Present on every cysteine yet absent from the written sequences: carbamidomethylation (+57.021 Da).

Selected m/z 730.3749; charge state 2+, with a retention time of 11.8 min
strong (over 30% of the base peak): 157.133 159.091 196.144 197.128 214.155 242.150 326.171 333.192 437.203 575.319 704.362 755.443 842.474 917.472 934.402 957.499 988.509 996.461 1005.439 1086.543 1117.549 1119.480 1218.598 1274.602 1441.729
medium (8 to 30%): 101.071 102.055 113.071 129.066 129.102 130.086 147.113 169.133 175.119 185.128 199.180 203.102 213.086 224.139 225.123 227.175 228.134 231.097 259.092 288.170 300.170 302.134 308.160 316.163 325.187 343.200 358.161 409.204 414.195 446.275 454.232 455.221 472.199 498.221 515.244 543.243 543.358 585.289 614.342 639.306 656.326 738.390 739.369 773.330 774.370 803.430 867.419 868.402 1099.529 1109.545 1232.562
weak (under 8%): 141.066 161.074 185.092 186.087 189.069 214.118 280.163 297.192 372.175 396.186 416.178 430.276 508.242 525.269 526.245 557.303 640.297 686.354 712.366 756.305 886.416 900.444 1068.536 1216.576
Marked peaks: [(147.113, "y1 +K"), (333.192, "y2 +W"), (446.275, "y3 +I"), (575.319, "y4 +E"), (704.362, "y5 +E"), (803.430, "y6 +V"), (917.472, "y7 +N"), (988.509, "y8 +A"), (1117.549, "y9 +E"), (1218.598, "y10 +T"), (242.150, "b2 +QL"), (343.200, "b3 +T"), (129.102, "y1-H2O"), (130.086, "y1-NH3"), (316.163, "y2-NH3"), (557.303, "y4-H2O"), (686.354, "y5-H2O"), (900.444, "y7-NH3"), (224.139, "b2-H2O"), (225.123, "b2-NH3"), (325.187, "b3-H2O"), (326.171, "b3-NH3"), (454.232, "b4-H2O"), (525.269, "b5-H2O"), (526.245, "b5-NH3"), (639.306, "b6-H2O"), (640.297, "b6-NH3"), (739.369, "b7-NH3"), (867.419, "b8-H2O"), (868.402, "b8-NH3"), (996.461, "b9-H2O"), (1109.545, "b10-H2O"), (101.071, "a1"), (214.155, "a2"), (186.087, "internal-AN"), (203.102, "internal-TE-CO"), (213.086, "internal-TE-H2O"), (214.118, "internal-NV"), (231.097, "internal-TE"), (259.092, "internal-EE"), (300.170, "internal-IW"), (302.134, "internal-TEA"), (358.161, "internal-VEE"), (372.175, "internal-EEI"), (414.195, "internal-EANV"), (416.178, "internal-TEAN"), (102.055, "imm(E)"), (159.091, "imm(W)")]
Leading candidate: QLTEANVEEIWK
Probability: 0.99
Residues whose order the peaks leave open: Q1-L2

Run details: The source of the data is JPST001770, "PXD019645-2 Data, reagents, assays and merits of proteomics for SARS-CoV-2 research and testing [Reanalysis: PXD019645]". The enzyme used for digestion was trypsin. Tandem mass spectra were obtained on Orbitrap Fusion Lumos.